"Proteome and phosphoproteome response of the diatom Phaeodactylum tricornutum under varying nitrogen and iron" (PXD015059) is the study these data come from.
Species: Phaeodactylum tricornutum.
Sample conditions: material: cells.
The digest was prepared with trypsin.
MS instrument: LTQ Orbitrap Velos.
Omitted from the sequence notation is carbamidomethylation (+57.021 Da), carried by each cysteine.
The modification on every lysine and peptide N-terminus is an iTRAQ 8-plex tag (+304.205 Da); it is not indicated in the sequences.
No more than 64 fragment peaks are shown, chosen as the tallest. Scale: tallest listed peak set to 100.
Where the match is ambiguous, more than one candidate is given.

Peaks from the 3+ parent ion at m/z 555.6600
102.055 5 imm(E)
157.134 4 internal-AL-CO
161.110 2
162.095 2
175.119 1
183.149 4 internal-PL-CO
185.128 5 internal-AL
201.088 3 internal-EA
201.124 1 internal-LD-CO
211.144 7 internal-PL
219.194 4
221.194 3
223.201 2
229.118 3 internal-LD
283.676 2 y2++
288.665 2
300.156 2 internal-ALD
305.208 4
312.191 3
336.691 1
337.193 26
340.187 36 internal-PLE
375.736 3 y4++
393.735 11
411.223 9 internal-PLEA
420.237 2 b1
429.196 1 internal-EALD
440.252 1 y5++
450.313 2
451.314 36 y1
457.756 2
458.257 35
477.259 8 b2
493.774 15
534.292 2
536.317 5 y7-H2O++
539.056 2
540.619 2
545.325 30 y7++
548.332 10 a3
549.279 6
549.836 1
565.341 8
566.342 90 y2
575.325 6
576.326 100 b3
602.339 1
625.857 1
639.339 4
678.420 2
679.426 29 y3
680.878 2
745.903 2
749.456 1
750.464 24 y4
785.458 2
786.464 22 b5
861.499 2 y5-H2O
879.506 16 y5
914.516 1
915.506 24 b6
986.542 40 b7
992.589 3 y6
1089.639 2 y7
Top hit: DGVPLEALDK, 0.99
PTMs: only the fixed ones; Formula: C60[13C]14H125N17[15N]2O23; Monoisotopic mass: 1663.9606 Da; Mass error: -1.5 ppm; Backbone bonds with an ion: 9 of 9; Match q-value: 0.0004; From protein: enoyl-CoA hydratase (PTTT1_LOCUS37933, A0A8J9SSE8); Location: 488-497; Precursor neutral mass: 1663.958 Da; Order taken from the database: none